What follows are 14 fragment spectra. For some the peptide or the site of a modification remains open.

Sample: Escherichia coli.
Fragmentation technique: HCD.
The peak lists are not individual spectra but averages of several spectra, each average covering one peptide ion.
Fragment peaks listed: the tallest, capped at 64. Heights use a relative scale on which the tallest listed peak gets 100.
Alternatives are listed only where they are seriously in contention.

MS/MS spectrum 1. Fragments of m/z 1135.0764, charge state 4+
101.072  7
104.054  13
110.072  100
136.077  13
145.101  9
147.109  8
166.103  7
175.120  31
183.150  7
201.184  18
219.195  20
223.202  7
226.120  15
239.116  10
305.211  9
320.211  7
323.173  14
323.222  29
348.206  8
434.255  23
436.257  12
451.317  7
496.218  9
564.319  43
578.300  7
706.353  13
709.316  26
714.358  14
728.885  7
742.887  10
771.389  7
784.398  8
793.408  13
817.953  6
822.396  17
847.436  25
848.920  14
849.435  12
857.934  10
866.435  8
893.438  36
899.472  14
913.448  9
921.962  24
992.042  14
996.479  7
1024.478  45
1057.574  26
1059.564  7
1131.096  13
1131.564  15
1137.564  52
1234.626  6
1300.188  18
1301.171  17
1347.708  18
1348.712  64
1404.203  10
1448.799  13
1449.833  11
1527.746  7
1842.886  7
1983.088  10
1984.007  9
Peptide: [iTRAQ8plex]-EC[Carbamidomethyl]DLAMLPLHTEQPPQIYDQYPRYLPISLNVN[Deamidated]RFT
Assignment confidence: 0.45
Competing matches: [iTRAQ8plex]-EC[Carbamidomethyl]DLAMLPLHTEQPPQIYDQYPRYLPISLN[Deamidated]VNRFT - 0.40
Too few site-determining ions to place the modification firmly.
Assignments (first sequence):
m/z 564.319: y14^3
m/z 434.255: b1 +[iTRAQ8plex]-E
m/z 709.316: b3 +C[Carbamidomethyl]D
m/z 822.396: b4 +L
m/z 893.438: b5 +A
m/z 1024.478: b6 +M
m/z 1137.564: b7 +L
m/z 1234.626: b8 +P
m/z 1347.708: b9 +L
m/z 742.887: b10^2 +H
m/z 793.408: b11^2 +T
m/z 857.934: b12^2 +E
m/z 1842.886: b13 +Q
m/z 921.962: b13^2
m/z 847.436: y7-17
m/z 784.398: b11-18^2
m/z 848.920: b12-18^2
m/z 913.448: b13-17^2
m/z 1131.096: b17-17^2
m/z 996.479: a6
m/z 226.120: int(QP)
m/z 239.116: int(HT)
m/z 323.173: int(QPP)
m/z 348.206: int(PLH)
m/z 436.257: int(PPQI)
m/z 496.218: int(HTEQ)
m/z 578.300: int(PLHTE)
m/z 706.353: int(PLHTEQ)
m/z 714.358: int(PPQIYD)
m/z 101.072: imm(Q)
m/z 104.054: imm(M)
m/z 110.072: imm(H)
m/z 136.077: imm(Y)
m/z 305.211: intact tag
m/z 849.435: b12-18^2+i

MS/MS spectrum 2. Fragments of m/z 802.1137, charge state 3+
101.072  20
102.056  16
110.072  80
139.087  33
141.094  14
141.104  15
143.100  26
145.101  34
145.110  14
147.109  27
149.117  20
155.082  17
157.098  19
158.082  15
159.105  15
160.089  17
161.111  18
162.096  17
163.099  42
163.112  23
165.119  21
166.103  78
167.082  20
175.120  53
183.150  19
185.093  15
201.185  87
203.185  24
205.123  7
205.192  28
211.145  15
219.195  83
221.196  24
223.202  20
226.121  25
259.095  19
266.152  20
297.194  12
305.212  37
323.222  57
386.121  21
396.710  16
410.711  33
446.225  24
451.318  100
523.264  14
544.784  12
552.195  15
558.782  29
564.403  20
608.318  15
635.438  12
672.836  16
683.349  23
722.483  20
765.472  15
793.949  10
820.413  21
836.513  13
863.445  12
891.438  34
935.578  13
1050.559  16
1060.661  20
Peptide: [iTRAQ8plex]-FC[Carbamidomethyl]AHAPGAVEPLQSAIK[iTRAQ8plex]
Assignment confidence: 0.99
Monoisotopic mass: 2403.3194 Da; Cleavages seen: 10 of 16
Assignments:
m/z 451.318: y1 +K[iTRAQ8plex]
m/z 564.403: y2 +I
m/z 635.438: y3 +A
m/z 1060.661: y7
m/z 683.349: b3 +[iTRAQ8plex]-FC[Carbamidomethyl]A
m/z 820.413: b4 +H
m/z 410.711: b4^2
m/z 891.438: b5 +A
m/z 446.225: b5^2
m/z 523.264: b7^2 +PG
m/z 558.782: b8^2 +A
m/z 608.318: b9^2 +V
m/z 672.836: b10^2 +E
m/z 863.445: a5
m/z 226.121: int(APG)
m/z 101.072: imm(Q)
m/z 102.056: imm(E)
m/z 110.072: imm(H)
m/z 305.212: intact tag

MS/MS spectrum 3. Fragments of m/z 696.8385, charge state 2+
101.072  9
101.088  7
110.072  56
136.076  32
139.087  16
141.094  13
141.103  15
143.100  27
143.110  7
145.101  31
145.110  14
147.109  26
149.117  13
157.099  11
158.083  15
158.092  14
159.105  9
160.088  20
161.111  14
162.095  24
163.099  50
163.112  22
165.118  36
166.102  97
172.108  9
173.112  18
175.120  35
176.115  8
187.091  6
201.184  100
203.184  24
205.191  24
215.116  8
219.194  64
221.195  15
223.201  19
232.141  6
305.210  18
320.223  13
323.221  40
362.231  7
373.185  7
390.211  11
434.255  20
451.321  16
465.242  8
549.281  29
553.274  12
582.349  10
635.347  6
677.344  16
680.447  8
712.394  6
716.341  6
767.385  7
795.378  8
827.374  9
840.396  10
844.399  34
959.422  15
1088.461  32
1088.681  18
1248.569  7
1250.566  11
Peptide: [iTRAQ8plex]-EN[Deamidated]QYYGTGR
Assignment confidence: 0.99
Monoisotopic mass: 1391.6624 Da; Cleavages seen: 7 of 8
Assignments:
m/z 175.120: y1 +R
m/z 232.141: y2 +G
m/z 390.211: y4 +GT
m/z 553.274: y5 +Y
m/z 716.341: y6 +Y
m/z 844.399: y7 +Q
m/z 959.422: y8 +N[Deamidated]
m/z 434.255: b1 +[iTRAQ8plex]-E
m/z 549.281: b2 +N[Deamidated]
m/z 677.344: b3 +Q
m/z 840.396: b4 +Y
m/z 158.092: y1-17
m/z 215.116: y2-17
m/z 373.185: y4-17
m/z 827.374: y7-17
m/z 101.072: imm(Q)
m/z 136.076: imm(Y)
m/z 305.210: intact tag

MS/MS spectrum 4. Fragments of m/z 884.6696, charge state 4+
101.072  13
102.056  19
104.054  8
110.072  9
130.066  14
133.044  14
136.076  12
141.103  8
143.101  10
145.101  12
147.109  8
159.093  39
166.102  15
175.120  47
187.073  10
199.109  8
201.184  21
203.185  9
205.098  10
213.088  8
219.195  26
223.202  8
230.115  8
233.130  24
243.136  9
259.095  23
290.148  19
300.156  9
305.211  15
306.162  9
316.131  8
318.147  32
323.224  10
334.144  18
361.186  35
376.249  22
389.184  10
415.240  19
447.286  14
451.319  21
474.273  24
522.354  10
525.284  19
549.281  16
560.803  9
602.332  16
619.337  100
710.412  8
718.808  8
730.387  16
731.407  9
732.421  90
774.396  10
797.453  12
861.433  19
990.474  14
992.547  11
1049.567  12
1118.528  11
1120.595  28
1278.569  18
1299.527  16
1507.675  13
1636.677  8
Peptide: [iTRAQ8plex]-AAGDLPYGAFGEIFWETQC[Carbamidomethyl]QEMQQLADR
Assignment confidence: 0.99
Monoisotopic mass: 3534.6491 Da; Cleavages seen: 18 of 27
Assignments:
m/z 175.120: y1 +R
m/z 290.148: y2 +D
m/z 361.186: y3 +A
m/z 474.273: y4 +L
m/z 602.332: y5 +Q
m/z 730.387: y6 +Q
m/z 861.433: y7 +M
m/z 990.474: y8 +E
m/z 1118.528: y9 +Q
m/z 1278.569: y10 +C[Carbamidomethyl]
m/z 1507.675: y12 +TQ
m/z 376.249: b1 +[iTRAQ8plex]-A
m/z 447.286: b2 +A
m/z 619.337: b4 +GD
m/z 732.421: b5 +L
m/z 992.547: b7 +PY
m/z 1049.567: b8 +G
m/z 1120.595: b9 +A
m/z 187.073: int(GE)
m/z 205.098: int(FG)
m/z 230.115: int(TQ)
m/z 243.136: int(EI)
m/z 300.156: int(GEI)
m/z 316.131: int(WE)
m/z 318.147: int(PYG)
m/z 334.144: int(FGE)
m/z 389.184: int(PYGA)
m/z 101.072: imm(Q)
m/z 102.056: imm(E)
m/z 104.054: imm(M)
m/z 133.044: imm(C(cam))
m/z 136.076: imm(Y)
m/z 159.093: imm(W)
m/z 305.211: intact tag

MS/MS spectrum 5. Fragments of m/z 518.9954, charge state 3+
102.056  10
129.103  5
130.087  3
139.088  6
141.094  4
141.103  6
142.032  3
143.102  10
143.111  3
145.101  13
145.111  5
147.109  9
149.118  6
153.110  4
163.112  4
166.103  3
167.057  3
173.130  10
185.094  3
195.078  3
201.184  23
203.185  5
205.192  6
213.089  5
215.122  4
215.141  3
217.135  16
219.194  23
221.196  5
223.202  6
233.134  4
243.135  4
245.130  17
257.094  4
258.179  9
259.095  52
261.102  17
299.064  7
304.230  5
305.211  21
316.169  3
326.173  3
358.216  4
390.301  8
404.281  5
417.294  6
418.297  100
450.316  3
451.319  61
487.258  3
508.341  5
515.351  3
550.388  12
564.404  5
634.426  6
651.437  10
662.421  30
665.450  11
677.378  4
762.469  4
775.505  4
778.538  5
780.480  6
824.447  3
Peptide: [iTRAQ8plex]-IPFIETVK[iTRAQ8plex]
Assignment confidence: 0.99
Monoisotopic mass: 1553.9642 Da; Cleavages seen: 7 of 7
Assignments:
m/z 451.319: y1 +K[iTRAQ8plex]
m/z 550.388: y2 +V
m/z 651.437: y3 +T
m/z 780.480: y4 +E
m/z 418.297: b1 +[iTRAQ8plex]-I
m/z 515.351: b2 +P
m/z 662.421: b3 +F
m/z 775.505: b4 +I
m/z 762.469: y4-18
m/z 390.301: a1
m/z 634.426: a3
m/z 358.216: int(PFI)
m/z 487.258: int(PFIE)
m/z 102.056: imm(E)
m/z 305.211: intact tag

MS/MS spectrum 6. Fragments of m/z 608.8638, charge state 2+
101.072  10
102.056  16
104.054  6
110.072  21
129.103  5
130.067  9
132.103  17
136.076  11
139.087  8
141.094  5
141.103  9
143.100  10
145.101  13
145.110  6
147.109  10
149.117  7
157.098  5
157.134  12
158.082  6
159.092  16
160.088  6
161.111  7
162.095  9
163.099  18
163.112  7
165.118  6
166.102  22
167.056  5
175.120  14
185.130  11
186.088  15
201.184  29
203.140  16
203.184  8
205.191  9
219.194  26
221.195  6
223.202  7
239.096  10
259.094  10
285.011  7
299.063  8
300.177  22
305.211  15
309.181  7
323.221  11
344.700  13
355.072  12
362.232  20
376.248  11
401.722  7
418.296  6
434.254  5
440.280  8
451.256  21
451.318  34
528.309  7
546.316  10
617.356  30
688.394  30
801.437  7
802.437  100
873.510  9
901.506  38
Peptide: [iTRAQ8plex]-GPSAANVIAL
Assignment confidence: 0.99
Monoisotopic mass: 1215.7130 Da; Cleavages seen: 8 of 9
Assignments:
m/z 132.103: y1 +L
m/z 203.140: y2 +A
m/z 362.232: b1 +[iTRAQ8plex]-G
m/z 546.316: b3 +PS
m/z 617.356: b4 +A
m/z 688.394: b5 +A
m/z 802.437: b6 +N
m/z 901.506: b7 +V
m/z 185.130: y2-18
m/z 528.309: b3-18
m/z 873.510: a7
m/z 305.211: intact tag

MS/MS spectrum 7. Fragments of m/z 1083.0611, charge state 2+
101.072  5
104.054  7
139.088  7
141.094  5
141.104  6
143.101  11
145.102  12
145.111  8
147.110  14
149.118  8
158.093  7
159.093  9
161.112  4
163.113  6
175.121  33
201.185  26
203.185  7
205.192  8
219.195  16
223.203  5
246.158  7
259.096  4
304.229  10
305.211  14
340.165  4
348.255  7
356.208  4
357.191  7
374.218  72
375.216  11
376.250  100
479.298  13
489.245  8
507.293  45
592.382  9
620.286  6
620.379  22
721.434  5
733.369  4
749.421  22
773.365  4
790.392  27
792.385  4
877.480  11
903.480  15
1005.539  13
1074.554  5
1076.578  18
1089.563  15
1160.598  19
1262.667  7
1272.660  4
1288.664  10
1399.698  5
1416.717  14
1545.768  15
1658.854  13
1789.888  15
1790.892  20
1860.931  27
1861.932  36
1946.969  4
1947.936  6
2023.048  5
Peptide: [iTRAQ8plex]-AMLEQQAWIGLMDQAR
Assignment confidence: 0.99
Monoisotopic mass: 2164.1076 Da; Cleavages seen: 15 of 15
Assignments:
m/z 175.121: y1 +R
m/z 246.158: y2 +A
m/z 374.218: y3 +Q
m/z 489.245: y4 +D
m/z 620.286: y5 +M
m/z 733.369: y6 +L
m/z 790.392: y7 +G
m/z 903.480: y8 +I
m/z 1089.563: y9 +W
m/z 1160.598: y10 +A
m/z 1288.664: y11 +Q
m/z 1416.717: y12 +Q
m/z 1545.768: y13 +E
m/z 1658.854: y14 +L
m/z 1789.888: y15 +M
m/z 376.250: b1 +[iTRAQ8plex]-A
m/z 507.293: b2 +M
m/z 620.379: b3 +L
m/z 749.421: b4 +E
m/z 877.480: b5 +Q
m/z 1005.539: b6 +Q
m/z 1076.578: b7 +A
m/z 1262.667: b8 +W
m/z 158.093: y1-17
m/z 356.208: y3-18
m/z 357.191: y3-17
m/z 1399.698: y12-17
m/z 348.255: a1
m/z 479.298: a2
m/z 592.382: a3
m/z 721.434: a4
m/z 1074.554: prec-17^2
m/z 101.072: imm(Q)
m/z 104.054: imm(M)
m/z 159.093: imm(W)
m/z 305.211: intact tag
m/z 375.216: y3+i
m/z 1790.892: y15+i

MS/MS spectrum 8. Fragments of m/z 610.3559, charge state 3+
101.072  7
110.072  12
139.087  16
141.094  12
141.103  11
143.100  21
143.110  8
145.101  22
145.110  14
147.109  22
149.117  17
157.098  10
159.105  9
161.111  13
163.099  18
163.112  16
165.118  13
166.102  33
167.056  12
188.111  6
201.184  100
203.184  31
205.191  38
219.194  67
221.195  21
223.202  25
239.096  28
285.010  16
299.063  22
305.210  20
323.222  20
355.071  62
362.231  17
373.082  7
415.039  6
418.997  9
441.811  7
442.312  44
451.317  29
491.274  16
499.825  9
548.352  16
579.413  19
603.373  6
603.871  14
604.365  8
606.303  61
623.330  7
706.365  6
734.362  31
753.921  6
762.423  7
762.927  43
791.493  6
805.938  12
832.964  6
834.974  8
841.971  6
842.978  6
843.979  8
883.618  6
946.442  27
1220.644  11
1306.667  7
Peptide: [iTRAQ8plex]-GEDQPN[Deamidated]K[iTRAQ8plex]K[iTRAQ8plex]
Assignment confidence: 0.99
Monoisotopic mass: 1828.0459 Da; Cleavages seen: 7 of 7
Assignments:
m/z 451.317: y1 +K[iTRAQ8plex]
m/z 883.618: y2 +K[iTRAQ8plex]
m/z 442.312: y2^2
m/z 499.825: y3^2 +N[Deamidated]
m/z 548.352: y4^2 +P
m/z 362.231: b1 +[iTRAQ8plex]-G
m/z 491.274: b2 +E
m/z 606.303: b3 +D
m/z 734.362: b4 +Q
m/z 946.442: b6 +PN[Deamidated]
m/z 603.871: y5-17^2
m/z 706.365: a4
m/z 101.072: imm(Q)
m/z 305.210: intact tag
m/z 604.365: y5-17^2+i

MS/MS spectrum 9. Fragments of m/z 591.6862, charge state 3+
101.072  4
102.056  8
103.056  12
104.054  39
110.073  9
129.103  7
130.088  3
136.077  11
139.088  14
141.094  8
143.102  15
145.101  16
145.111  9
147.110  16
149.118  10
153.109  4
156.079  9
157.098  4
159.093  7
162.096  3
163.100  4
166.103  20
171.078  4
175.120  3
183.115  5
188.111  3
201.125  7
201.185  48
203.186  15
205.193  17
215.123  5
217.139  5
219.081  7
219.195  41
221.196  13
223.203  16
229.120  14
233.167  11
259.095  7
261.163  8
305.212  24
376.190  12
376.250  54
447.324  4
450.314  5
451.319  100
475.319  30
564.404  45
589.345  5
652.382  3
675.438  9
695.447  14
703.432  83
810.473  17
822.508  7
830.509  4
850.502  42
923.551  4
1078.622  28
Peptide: [iTRAQ8plex]-AVDLFLDMLK[iTRAQ8plex]
Assignment confidence: 0.99
Monoisotopic mass: 1772.0368 Da; Cleavages seen: 8 of 9
Assignments:
m/z 451.319: y1 +K[iTRAQ8plex]
m/z 564.404: y2 +L
m/z 695.447: y3 +M
m/z 810.473: y4 +D
m/z 923.551: y5 +L
m/z 376.250: b1 +[iTRAQ8plex]-A
m/z 475.319: b2 +V
m/z 703.432: b4 +DL
m/z 850.502: b5 +F
m/z 1078.622: b7 +LD
m/z 447.324: a2
m/z 675.438: a4
m/z 822.508: a5
m/z 201.125: int(DL-28)
m/z 229.120: int(DL)
m/z 233.167: int(LF-28)
m/z 261.163: int(LF)
m/z 376.190: int(DLF)
m/z 104.054: imm(M)
m/z 305.212: intact tag

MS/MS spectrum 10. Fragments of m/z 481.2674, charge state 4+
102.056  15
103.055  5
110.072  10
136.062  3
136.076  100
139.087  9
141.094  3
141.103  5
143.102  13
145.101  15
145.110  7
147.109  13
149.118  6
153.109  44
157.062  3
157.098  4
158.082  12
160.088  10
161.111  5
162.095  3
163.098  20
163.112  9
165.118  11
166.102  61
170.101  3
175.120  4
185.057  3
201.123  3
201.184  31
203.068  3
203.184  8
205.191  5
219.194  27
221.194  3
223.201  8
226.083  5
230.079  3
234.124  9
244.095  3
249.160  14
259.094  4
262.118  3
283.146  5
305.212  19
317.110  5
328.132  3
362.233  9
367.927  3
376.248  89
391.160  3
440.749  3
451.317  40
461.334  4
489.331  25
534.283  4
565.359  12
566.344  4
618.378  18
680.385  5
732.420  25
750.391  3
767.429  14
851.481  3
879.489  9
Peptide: [iTRAQ8plex]-AIENFYISNN[Deamidated]K[iTRAQ8plex]
Assignment confidence: 0.75
Competing matches: [iTRAQ8plex]-AIENFYISN[Deamidated]NK[iTRAQ8plex] - 0.20
Too few site-determining ions to place the modification firmly.
Assignments (first sequence):
m/z 451.317: y1 +K[iTRAQ8plex]
m/z 566.344: y2 +N[Deamidated]
m/z 680.385: y3 +N
m/z 767.429: y4 +S
m/z 440.749: y5^2 +I
m/z 376.248: b1 +[iTRAQ8plex]-A
m/z 489.331: b2 +I
m/z 618.378: b3 +E
m/z 732.420: b4 +N
m/z 879.489: b5 +F
m/z 750.391: y4-17
m/z 461.334: a2
m/z 851.481: a5
m/z 201.123: int(IS)
m/z 226.083: int(EN-18)
m/z 230.079: int(NN[Deamidated])
m/z 234.124: int(NF-28)
m/z 244.095: int(EN)
m/z 262.118: int(NF)
m/z 317.110: int(SNN[Deamidated])
m/z 391.160: int(ENF)
m/z 102.056: imm(E)
m/z 136.076: imm(Y)
m/z 305.212: intact tag

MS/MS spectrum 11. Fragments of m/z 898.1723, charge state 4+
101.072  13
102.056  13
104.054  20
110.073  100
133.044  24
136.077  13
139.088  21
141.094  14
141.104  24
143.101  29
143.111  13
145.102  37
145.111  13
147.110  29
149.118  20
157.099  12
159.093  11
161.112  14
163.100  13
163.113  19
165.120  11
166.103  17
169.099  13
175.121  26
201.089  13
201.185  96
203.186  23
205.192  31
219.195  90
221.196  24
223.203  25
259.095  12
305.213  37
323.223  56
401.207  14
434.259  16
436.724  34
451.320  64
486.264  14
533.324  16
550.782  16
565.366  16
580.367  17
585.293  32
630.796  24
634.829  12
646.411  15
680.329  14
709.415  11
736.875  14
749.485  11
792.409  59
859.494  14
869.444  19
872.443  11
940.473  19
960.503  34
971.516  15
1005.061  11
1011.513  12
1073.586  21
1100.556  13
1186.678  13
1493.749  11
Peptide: [iTRAQ8plex]-HAC[Carbamidomethyl]GAAVEC[Carbamidomethyl]VISDTC[Carbamidomethyl]IAGMAEAAAC[Carbamidomethyl]EEK[iTRAQ8plex]
Assignment confidence: 0.90
Monoisotopic mass: 3588.6601 Da; Cleavages seen: 13 of 27
Assignments:
m/z 451.320: y1 +K[iTRAQ8plex]
m/z 580.367: y2 +E
m/z 709.415: y3 +E
m/z 869.444: y4 +C[Carbamidomethyl]
m/z 940.473: y5 +A
m/z 1011.513: y6 +A
m/z 401.207: b5^2
m/z 872.443: b6 +A
m/z 436.724: b6^2
m/z 971.516: b7 +V
m/z 486.264: b7^2
m/z 1100.556: b8 +E
m/z 550.782: b8^2
m/z 630.796: b9^2 +C[Carbamidomethyl]
m/z 680.329: b10^2 +V
m/z 736.875: b11^2 +I
m/z 102.056: imm(E)
m/z 104.054: imm(M)
m/z 110.073: imm(H)
m/z 133.044: imm(C(cam))
m/z 305.213: intact tag

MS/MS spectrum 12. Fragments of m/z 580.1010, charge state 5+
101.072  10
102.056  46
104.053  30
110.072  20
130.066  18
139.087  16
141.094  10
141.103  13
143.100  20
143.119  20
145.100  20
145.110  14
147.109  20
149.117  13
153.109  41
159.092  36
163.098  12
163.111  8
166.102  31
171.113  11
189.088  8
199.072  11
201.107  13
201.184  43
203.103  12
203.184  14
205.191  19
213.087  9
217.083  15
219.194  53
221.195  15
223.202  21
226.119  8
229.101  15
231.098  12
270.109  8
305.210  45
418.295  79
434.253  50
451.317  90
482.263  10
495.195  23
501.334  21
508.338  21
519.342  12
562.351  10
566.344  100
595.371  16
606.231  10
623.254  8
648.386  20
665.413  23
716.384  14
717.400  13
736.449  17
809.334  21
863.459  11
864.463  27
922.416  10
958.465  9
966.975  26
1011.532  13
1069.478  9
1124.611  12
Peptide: [iTRAQ8plex]-ITESEFLWQHNQDPMAVDK[iTRAQ8plex]
Assignment confidence: 0.99
Monoisotopic mass: 2895.4687 Da; Cleavages seen: 12 of 18
Assignments:
m/z 451.317: y1 +K[iTRAQ8plex]
m/z 566.344: y2 +D
m/z 665.413: y3 +V
m/z 736.449: y4 +A
m/z 434.253: y5^2 +M
m/z 418.295: b1 +[iTRAQ8plex]-I
m/z 519.342: b2 +T
m/z 648.386: b3 +E
m/z 864.463: b5 +SE
m/z 1011.532: b6 +F
m/z 1124.611: b7 +L
m/z 966.975: b13^2
m/z 501.334: b2-18
m/z 717.400: b4-18
m/z 958.465: b13-17^2
m/z 143.119: int(AV-28)
m/z 171.113: int(AV)
m/z 189.088: int(ES-28)
m/z 199.072: int(ES-18)
m/z 201.107: int(PM-28)
m/z 203.103: int(TE-28)
m/z 213.087: int(DP)
m/z 217.083: int(ES)
m/z 229.101: int(PM)
m/z 231.098: int(TE)
m/z 495.195: int(HNQD)
m/z 101.072: imm(Q)
m/z 102.056: imm(E)
m/z 104.053: imm(M)
m/z 110.072: imm(H)
m/z 159.092: imm(W)
m/z 305.210: intact tag

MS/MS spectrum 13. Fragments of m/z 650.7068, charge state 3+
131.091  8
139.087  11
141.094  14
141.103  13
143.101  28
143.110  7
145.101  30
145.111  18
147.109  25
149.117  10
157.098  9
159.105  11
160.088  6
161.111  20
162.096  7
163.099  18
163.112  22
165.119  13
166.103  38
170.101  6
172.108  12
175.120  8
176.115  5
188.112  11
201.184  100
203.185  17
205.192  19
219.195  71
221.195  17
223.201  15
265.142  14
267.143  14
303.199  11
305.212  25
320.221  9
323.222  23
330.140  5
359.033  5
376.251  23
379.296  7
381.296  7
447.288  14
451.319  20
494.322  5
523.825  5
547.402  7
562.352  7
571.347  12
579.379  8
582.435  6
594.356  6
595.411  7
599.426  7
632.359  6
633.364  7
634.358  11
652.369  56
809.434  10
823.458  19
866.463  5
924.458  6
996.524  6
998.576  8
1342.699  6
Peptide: [iTRAQ8plex]-AAFK[iTRAQ8plex]N[Deamidated]DDQK[iTRAQ8plex]
Assignment confidence: 0.90
Monoisotopic mass: 1949.0986 Da; Cleavages seen: 7 of 8
Assignments:
m/z 451.319: y1 +K[iTRAQ8plex]
m/z 579.379: y2 +Q
m/z 809.434: y4 +DD
m/z 924.458: y5 +N[Deamidated]
m/z 376.251: b1 +[iTRAQ8plex]-A
m/z 447.288: b2 +A
m/z 594.356: b3 +F
m/z 571.347: b5^2 +K[iTRAQ8plex]N[Deamidated]
m/z 562.352: y2-17
m/z 305.212: intact tag

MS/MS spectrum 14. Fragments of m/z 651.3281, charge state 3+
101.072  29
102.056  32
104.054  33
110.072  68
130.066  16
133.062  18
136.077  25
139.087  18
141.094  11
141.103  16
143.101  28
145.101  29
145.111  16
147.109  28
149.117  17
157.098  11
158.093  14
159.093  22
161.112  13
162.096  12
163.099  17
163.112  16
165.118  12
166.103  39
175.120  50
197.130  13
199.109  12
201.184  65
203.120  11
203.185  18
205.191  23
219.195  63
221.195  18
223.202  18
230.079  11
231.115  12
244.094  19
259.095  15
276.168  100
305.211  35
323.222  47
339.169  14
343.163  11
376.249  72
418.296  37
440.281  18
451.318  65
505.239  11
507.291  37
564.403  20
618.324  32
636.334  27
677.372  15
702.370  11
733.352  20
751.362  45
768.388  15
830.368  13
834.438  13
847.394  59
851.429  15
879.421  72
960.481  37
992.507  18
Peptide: [iTRAQ8plex]-AMEDQIINDLNDTR
Assignment confidence: 0.99
Monoisotopic mass: 1950.9624 Da; Cleavages seen: 12 of 13
Assignments:
m/z 175.120: y1 +R
m/z 276.168: y2 +T
m/z 505.239: y4 +ND
m/z 618.324: y5 +L
m/z 733.352: y6 +D
m/z 847.394: y7 +N
m/z 960.481: y8 +I
m/z 376.249: b1 +[iTRAQ8plex]-A
m/z 507.291: b2 +M
m/z 636.334: b3 +E
m/z 751.362: b4 +D
m/z 879.421: b5 +Q
m/z 992.507: b6 +I
m/z 158.093: y1-17
m/z 830.368: y7-17
m/z 851.429: a5
m/z 343.163: int(IND)
m/z 101.072: imm(Q)
m/z 102.056: imm(E)
m/z 104.054: imm(M)
m/z 305.211: intact tag